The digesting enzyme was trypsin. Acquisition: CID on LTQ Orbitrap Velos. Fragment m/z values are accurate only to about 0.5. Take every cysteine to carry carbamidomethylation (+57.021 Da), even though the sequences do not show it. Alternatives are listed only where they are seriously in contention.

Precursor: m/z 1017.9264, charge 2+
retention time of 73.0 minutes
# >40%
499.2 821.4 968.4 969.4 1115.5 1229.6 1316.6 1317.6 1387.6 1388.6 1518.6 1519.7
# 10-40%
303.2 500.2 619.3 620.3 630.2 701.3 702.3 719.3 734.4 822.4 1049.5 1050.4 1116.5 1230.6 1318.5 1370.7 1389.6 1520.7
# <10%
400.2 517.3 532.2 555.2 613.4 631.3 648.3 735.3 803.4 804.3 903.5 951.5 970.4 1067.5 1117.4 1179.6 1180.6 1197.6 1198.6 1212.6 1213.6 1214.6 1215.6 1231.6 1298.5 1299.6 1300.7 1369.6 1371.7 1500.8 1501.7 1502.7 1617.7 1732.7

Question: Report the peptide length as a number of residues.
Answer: It has 18 residues.

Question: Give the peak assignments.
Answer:
303.2 y2 +QR
532.2 y4 +ND
619.3 y5 +S
734.4 y6 +D
821.4 y7 +S
968.4 y8 +F
1115.5 y9 +F
1229.6 y10 +N
1316.6 y11 +S
1387.6 y12 +A
1518.6 y13 +M
1617.7 y14 +V
517.3 b5
648.3 b6 +M
719.3 b7 +A
1067.5 b10 +SNF
1214.6 b11 +F
1732.7 b16
803.4 y7-H2O
951.5 y8-NH3
1212.6 y10-NH3
1298.5 y11-H2O
1299.6 y11-NH3
1369.6 y12-H2O
1370.7 y12-NH3
1501.7 y13-NH3
499.2 b5-H2O
630.2 b6-H2O
701.3 b7-H2O
903.5 b9-NH3
1049.5 b10-H2O
1197.6 b11-NH3
735.3 y6 isotope
822.4 y7 isotope
969.4 y8 isotope
1116.5 y9 isotope
1198.6 b11-NH3 isotope
1215.6 b11 isotope
1230.6 y10 isotope
1300.7 y11-NH3 isotope
1317.6 y11 isotope
1371.7 y12-NH3 isotope
1388.6 y12 isotope
1502.7 y13-NH3 isotope
1519.7 y13 isotope

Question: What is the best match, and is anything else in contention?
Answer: ESSNVMASNFFSDSNDQR
ID confidence: 99%